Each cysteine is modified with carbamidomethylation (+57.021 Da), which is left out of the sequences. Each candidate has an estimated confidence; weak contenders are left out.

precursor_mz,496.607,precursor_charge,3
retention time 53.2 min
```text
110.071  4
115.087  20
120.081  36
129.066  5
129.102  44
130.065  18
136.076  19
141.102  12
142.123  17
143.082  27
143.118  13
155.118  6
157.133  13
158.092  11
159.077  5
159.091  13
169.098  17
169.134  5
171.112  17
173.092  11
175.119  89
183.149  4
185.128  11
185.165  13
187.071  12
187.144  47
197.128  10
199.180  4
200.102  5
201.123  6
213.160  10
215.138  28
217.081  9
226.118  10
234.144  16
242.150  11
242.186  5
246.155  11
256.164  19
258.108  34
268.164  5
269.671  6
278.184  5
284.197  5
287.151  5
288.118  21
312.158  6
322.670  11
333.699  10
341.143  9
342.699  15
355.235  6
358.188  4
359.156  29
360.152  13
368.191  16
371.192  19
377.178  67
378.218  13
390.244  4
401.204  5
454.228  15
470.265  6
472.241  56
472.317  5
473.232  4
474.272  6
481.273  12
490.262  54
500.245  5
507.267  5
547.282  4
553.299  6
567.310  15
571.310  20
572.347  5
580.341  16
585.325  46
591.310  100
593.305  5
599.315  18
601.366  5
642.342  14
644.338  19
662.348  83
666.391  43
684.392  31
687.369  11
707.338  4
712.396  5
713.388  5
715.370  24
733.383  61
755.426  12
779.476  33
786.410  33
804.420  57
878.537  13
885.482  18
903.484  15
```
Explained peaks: 175.12 (y1 +R), 377.18 (y3 +SD), 490.26 (y4 +L), 591.31 (y5 +T), 662.35 (y6 +A), 733.38 (y7 +A), 804.42 (y8 +A), 903.48 (y9 +V), 215.14 (b2 +IT), 401.20 (b4 +DA), 472.24 (b5 +A), 585.33 (b6 +L), 684.39 (b7 +V), 755.43 (b8 +A), 158.09 (y1-NH3), 360.15 (y3-NH3), 473.23 (y4-NH3), 287.15 (y5-H2O++), 644.34 (y6-H2O), 322.67 (y6-H2O++), 715.37 (y7-H2O), 358.19 (y7-H2O++), 786.41 (y8-H2O), 885.48 (y9-H2O), 571.31 (y12-NH3++), 197.13 (b2-H2O), 312.16 (b3-H2O), 454.23 (b5-H2O), 567.31 (b6-H2O), 187.14 (a2), 115.09 (int AA-CO), 143.08 (int AA), 143.12 (int VA-CO), 157.13 (int AL-CO), 159.08 (int DA-CO), 171.11 (int VA), 173.09 (int AT), 185.13 (int AL), 185.17 (int LV-CO), 187.07 (int DA), 201.12 (int LS), 213.16 (int LV), 217.08 (int TD), 242.15 (int VAA), 256.16 (int AAL), 258.11 (int DAA), 284.20 (int ALV), 288.12 (int TDA), 355.24 (int AALV), 359.16 (int TDAA), 371.19 (int DAAL)
Best hit: ITDAALVAAATLSDR
Probability correct: 0.99
Close rivals: none close
Modified residues: none | Share of listed intensity explained: 69% | Bond coverage: 11 of 14 | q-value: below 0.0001 | Order taken from the database: I1-T2, D3-A4, S13-D14

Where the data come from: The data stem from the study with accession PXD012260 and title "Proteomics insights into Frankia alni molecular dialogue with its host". The material is from Frankia alni ACN14a. Sample conditions: strain: ACN14a. Proteins were digested with trypsin. MS instrument: Q Exactive.